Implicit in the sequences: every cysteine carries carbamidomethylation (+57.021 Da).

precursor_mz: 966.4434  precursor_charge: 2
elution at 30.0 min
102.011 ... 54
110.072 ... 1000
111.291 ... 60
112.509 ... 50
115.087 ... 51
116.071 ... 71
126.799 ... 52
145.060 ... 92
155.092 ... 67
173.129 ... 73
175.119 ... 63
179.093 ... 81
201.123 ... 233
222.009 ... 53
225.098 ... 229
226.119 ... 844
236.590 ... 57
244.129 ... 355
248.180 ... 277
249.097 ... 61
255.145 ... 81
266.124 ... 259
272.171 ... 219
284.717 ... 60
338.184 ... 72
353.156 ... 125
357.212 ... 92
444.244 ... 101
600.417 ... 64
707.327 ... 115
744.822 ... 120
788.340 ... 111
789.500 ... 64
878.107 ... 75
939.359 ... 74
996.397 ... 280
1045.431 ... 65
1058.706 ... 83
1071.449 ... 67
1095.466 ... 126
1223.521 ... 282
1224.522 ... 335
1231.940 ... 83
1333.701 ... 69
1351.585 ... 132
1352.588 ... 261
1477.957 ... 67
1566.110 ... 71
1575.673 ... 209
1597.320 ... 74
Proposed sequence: (+43.01)-TVLSHQGAVCEFCQPR - 0.99
Mods: carbamylation on the N-terminus; Formula: C80H126N26O26S2; Monoisotopic mass: 1930.8778 Da; Error: -2.9 ppm; Bonds covered: 11 of 15; Protein: DNA polymerase delta catalytic subunit (POLD1, P28340); Measured neutral mass: 1930.872 Da; Order taken from the database: G7-A8, C10-E11, F12-Q14
Fragment assignments:
m/z 175.119: y1
m/z 272.171: y2
m/z 707.327: y5
m/z 996.397: y7
m/z 1095.466: y8
m/z 1223.521: y10
m/z 1351.585: y11
m/z 744.822: y12 2+
m/z 1575.673: y13
m/z 788.340: y13 2+
m/z 145.060: b1
m/z 244.129: b2
m/z 357.212: b3
m/z 444.244: b4
m/z 255.145: y2-NH3
m/z 226.119: b2-H2O
m/z 173.129: internal LS-CO
m/z 201.123: internal LS
m/z 225.098: internal SH
m/z 266.124: internal HQ
m/z 338.184: internal LSH
m/z 353.156: internal SHQ
m/z 110.072: immonium H
m/z 1224.522: y10 isotope

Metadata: The sample under study is from Homo sapiens. Sample conditions: strain: U1810; material: lung cancer cell line cells; time: 32 h after transfection; method: TMT-10plex, HiRIEF, Q Exactive. enzyme=trypsin. Tandem mass spectra were obtained by HCD.